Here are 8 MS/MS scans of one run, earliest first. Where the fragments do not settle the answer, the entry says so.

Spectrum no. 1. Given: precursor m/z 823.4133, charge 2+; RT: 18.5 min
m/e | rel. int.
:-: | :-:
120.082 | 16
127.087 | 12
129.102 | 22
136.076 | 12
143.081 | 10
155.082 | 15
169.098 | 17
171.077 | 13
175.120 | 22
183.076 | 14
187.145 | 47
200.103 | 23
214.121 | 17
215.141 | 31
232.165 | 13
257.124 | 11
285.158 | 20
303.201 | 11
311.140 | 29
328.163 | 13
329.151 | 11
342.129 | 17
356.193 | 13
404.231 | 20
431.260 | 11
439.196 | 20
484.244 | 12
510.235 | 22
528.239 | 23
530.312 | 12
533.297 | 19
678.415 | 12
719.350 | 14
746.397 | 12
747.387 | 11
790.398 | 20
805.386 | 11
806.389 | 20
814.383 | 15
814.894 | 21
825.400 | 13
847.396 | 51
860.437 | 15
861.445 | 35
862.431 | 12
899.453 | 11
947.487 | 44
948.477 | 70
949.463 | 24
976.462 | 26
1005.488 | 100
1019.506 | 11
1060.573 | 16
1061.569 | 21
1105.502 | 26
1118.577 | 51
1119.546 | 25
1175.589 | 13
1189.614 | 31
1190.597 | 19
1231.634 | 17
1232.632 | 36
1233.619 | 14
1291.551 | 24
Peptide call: EAQQALGSAAADATEAK[+14.0157]
Chance of being right: 35%
Other contenders: EAQQALGSAAADATE[+14.0157]AK 35%
The fragments leave the site open.
Explained peaks (top candidate): 232.17 [y2], 533.30 [y5], 719.35 [y7], 790.40 [y8], 861.45 [y9], 948.48 [y10], 1005.49 [y11], 1118.58 [y12], 1189.61 [y13], 329.15 [b3], 528.24 [b5], 215.14 [y2-17], 183.08 [b2-18], 311.14 [b3-18], 439.20 [b4-18], 510.24 [b5-18], 814.89 [parent-17(2+)], 214.12 [AAA internal], 328.16 [AQQ internal]

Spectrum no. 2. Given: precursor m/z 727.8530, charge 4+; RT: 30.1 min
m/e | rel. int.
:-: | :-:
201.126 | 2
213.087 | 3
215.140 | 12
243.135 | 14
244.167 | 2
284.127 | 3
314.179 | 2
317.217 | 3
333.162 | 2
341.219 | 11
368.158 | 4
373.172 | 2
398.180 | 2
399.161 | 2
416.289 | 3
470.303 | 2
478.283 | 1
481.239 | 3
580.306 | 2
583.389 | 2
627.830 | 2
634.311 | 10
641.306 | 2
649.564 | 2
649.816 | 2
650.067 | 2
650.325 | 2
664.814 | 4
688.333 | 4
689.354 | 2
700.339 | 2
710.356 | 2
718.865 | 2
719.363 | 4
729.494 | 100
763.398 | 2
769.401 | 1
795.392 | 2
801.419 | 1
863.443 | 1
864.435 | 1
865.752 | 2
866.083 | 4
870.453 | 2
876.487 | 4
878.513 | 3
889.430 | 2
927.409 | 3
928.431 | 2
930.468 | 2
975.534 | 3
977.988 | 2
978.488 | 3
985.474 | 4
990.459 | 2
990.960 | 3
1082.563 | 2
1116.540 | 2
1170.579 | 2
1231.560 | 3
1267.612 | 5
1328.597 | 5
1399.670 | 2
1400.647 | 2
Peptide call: none found

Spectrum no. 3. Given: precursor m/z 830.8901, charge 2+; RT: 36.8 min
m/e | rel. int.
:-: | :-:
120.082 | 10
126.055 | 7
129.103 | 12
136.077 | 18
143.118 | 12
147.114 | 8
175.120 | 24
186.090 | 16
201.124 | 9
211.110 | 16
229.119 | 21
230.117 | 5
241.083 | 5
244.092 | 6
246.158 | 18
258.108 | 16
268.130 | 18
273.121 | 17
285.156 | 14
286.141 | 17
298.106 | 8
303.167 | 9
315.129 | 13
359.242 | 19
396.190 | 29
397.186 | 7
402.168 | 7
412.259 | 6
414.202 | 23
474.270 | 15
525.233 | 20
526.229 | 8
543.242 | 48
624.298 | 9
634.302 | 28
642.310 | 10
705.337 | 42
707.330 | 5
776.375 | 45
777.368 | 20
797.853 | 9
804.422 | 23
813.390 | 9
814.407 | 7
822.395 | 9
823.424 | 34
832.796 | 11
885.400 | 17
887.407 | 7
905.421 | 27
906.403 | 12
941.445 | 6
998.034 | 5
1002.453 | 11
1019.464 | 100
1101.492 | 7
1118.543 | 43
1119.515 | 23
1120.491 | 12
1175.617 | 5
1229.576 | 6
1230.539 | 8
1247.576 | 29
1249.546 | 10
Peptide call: [+27.9949]-ISGQEVNEAAC[+57.0215]DIAR
Chance of being right: 85%
Explained peaks: 175.12 [y1], 246.16 [y2], 359.24 [y3], 474.27 [y4], 634.30 [y5], 705.34 [y6], 776.38 [y7], 905.42 [y8], 1019.46 [y9], 1118.54 [y10], 1247.58 [y11], 624.30 [y11(2+)], 229.12 [b2], 286.14 [b3], 414.20 [b4], 543.24 [b5], 642.31 [b6], 885.40 [b8], 887.41 [y8-18], 1101.49 [y10-17], 1229.58 [y11-18], 1230.54 [y11-17], 211.11 [b2-18], 268.13 [b3-18], 396.19 [b4-18], 525.23 [b5-18], 201.12 [a2], 186.09 [GQ internal], 230.12 [QE-28 internal], 244.09 [NE internal], 258.11 [QE internal], 273.12 [SGQ internal], 315.13 [GQE internal]

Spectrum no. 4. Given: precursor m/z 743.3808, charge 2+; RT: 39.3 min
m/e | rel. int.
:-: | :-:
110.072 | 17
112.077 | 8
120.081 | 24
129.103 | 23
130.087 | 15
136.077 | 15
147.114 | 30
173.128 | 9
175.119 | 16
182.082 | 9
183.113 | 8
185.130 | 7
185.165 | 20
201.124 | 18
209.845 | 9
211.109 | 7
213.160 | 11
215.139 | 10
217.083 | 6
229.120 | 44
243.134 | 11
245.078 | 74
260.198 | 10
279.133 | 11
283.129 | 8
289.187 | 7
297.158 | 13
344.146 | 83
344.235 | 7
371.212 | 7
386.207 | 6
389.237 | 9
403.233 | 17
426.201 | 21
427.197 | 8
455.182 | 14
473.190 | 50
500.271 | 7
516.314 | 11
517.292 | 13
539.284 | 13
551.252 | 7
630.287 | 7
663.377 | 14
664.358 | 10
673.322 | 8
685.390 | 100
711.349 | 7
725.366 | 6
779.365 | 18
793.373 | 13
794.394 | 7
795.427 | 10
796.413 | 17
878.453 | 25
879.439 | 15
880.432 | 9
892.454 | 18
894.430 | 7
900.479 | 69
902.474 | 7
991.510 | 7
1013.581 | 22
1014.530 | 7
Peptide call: [+27.9949]-SLDEISQPAQELK
Chance of being right: 85%
Explained peaks: 147.11 [y1], 260.20 [y2], 389.24 [y3], 517.29 [y4], 685.39 [y6], 900.48 [y8], 1013.58 [y9], 229.12 [b2], 344.15 [b3], 473.19 [b4], 129.10 [y1-18], 130.09 [y1-17], 500.27 [y4-17], 795.43 [y7-18], 796.41 [y7-17], 211.11 [b2-18], 455.18 [b4-18], 201.12 [a2], 215.14 [EI-28 internal], 217.08 [DE-28 internal], 243.13 [EI internal], 245.08 [DE internal], 297.16 [QPA internal], 426.20 [PAQE internal], 539.28 [PAQEL internal]

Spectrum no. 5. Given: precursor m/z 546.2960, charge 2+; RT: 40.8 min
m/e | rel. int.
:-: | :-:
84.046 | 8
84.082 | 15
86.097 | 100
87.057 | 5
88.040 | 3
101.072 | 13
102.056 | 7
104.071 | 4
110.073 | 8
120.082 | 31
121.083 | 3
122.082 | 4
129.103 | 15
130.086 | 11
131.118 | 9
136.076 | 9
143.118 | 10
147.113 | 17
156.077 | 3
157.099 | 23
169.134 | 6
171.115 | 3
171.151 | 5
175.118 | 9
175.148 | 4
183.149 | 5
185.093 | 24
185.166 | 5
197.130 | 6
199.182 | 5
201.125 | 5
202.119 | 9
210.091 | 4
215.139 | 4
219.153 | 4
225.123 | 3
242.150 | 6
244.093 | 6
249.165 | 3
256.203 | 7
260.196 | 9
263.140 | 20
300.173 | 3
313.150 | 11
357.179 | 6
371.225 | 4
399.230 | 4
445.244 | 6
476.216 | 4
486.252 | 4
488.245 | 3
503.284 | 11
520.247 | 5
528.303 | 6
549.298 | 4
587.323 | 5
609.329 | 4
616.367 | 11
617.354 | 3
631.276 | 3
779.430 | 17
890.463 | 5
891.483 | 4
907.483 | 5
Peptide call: [+27.9949]-GVQYLNEIK
Chance of being right: 85%
Explained peaks: 147.11 [y1], 260.20 [y2], 503.28 [y4], 616.37 [y5], 779.43 [y6], 907.48 [y7], 185.09 [b2], 313.15 [b3], 476.22 [b4], 129.10 [y1-18], 130.09 [y1-17], 371.23 [y3-18], 486.25 [y4-17], 300.17 [y5-17(2+)], 890.46 [y7-17], 445.24 [y7-18(2+)], 157.10 [a2], 244.09 [NE internal], 357.18 [LNE internal], 84.05 [immonium E-18], 84.08 [immonium K-17], 86.10 [immonium L/I], 87.06 [immonium N], 101.07 [immonium Q], 102.06 [immonium E], 136.08 [immonium Y]

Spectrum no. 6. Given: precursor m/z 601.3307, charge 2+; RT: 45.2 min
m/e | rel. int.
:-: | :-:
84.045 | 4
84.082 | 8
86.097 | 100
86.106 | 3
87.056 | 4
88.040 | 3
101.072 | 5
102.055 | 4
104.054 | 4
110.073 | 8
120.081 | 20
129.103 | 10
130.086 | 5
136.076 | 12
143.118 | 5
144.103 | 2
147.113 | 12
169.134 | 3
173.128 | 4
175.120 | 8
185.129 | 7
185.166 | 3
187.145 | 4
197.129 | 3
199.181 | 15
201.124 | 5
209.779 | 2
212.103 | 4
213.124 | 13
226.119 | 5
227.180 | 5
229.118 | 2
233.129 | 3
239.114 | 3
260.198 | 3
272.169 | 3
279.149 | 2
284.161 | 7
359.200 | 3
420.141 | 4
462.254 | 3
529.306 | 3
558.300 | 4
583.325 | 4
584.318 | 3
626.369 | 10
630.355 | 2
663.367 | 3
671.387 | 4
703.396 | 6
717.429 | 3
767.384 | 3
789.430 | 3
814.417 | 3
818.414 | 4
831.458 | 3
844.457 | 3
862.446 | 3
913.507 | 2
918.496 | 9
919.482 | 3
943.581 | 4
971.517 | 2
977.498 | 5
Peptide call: [+27.9949]-ALASQLQDSLK
Chance of being right: 85%
Explained peaks: 147.11 [y1], 260.20 [y2], 462.25 [y4], 703.40 [y6], 831.46 [y7], 918.50 [y8], 213.12 [b2], 284.16 [b3], 129.10 [y1-18], 130.09 [y1-17], 971.52 [y9-18], 185.13 [a2], 173.13 [SL-28 internal], 201.12 [SL internal], 84.05 [immonium Q-17], 84.08 [immonium K-17], 86.10 [immonium L/I], 88.04 [immonium D], 101.07 [immonium Q]

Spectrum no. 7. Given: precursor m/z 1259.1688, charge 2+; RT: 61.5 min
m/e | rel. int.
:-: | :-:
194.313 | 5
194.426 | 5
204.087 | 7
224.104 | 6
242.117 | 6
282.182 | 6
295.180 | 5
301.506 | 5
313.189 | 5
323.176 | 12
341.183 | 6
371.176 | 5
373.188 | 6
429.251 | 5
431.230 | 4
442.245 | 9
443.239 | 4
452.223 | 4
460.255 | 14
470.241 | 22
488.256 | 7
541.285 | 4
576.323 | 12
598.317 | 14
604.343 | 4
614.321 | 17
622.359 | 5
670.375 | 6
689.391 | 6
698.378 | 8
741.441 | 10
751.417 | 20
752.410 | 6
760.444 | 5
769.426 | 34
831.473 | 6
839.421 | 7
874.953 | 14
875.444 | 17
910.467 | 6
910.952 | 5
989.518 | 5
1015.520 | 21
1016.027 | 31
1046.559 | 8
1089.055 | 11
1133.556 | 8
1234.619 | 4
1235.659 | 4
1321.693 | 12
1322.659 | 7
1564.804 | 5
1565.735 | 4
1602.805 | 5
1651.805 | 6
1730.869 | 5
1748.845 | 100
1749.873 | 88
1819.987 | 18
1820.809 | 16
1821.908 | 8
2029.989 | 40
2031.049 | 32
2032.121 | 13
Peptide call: GPSVFPLAPSSK[+27.9949]STSGGTAALGC[+57.0215]LVK
Chance of being right: 75%
Other contenders: GPSVFPLAPSS[+27.9949]KSTSGGTAALGC[+57.0215]LVK 10%
The fragments leave the site open.
Explained peaks (top candidate): 576.32 [y5], 689.39 [y6], 760.44 [y7], 831.47 [y8], 1046.56 [y11], 1321.69 [y14], 1564.80 [y16], 1651.81 [y17], 874.95 [y18(2+)], 910.47 [y19(2+)], 1015.52 [y21(2+)], 1089.06 [y22(2+)], 242.12 [b3], 341.18 [b4], 488.26 [b5], 698.38 [b7], 769.43 [b8], 1730.87 [y18-18], 224.10 [b3-18], 323.18 [b4-18], 470.24 [b5-18], 751.42 [b8-18], 313.19 [a4], 460.26 [a5], 282.18 [PLA internal], 429.25 [FPLA internal], 431.23 [PSVF internal], 1016.03 [y21(2+) M+1]

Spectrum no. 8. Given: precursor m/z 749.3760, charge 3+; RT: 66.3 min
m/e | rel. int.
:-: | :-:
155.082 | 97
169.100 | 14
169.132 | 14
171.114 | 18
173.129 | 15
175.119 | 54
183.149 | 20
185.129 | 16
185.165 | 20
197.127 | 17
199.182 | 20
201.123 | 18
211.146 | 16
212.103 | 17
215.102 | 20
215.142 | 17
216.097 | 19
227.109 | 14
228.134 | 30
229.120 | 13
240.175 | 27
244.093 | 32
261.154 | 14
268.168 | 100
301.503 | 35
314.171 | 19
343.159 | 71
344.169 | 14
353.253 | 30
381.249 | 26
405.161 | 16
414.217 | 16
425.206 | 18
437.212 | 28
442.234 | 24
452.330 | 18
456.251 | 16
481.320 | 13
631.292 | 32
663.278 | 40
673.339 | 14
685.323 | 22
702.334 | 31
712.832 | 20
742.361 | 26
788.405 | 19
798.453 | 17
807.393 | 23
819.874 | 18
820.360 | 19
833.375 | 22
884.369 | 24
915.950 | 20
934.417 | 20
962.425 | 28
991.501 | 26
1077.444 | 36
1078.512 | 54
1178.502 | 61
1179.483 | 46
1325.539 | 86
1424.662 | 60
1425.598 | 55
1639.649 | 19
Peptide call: GPLLVQDVVFTDEMAH[+57.0215]FDR
Chance of being right: 75%
Explained peaks: 175.12 [y1], 437.21 [y3], 631.29 [y4], 702.33 [y5], 833.38 [y6], 962.43 [y7], 1077.44 [y8], 1178.50 [y9], 1325.54 [y10], 663.28 [y10(2+)], 819.87 [y13(2+)], 155.08 [b2], 268.17 [b3], 381.25 [b4], 343.16 [y5-17(2+)], 240.18 [a3], 353.25 [a4], 183.15 [PL-28 internal], 211.15 [PL internal], 215.10 [DV internal], 216.10 [QD-28 internal], 228.13 [VQ internal], 244.09 [QD internal], 314.17 [DVV internal], 442.23 [VQDV internal]

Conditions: The sample material stems from Homo sapiens. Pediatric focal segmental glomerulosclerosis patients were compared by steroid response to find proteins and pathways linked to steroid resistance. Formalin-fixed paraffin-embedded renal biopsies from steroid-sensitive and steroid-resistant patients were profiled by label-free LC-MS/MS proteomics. Recorded for this sample: material: kidney biopsy, formalin-fixed paraffin-embedded; clinical group: focal segmental glomerulosclerosis (children). Peptides were produced with trypsin as the protease. Peptides were fragmented with HCD and the spectra were recorded on Q Exactive HF.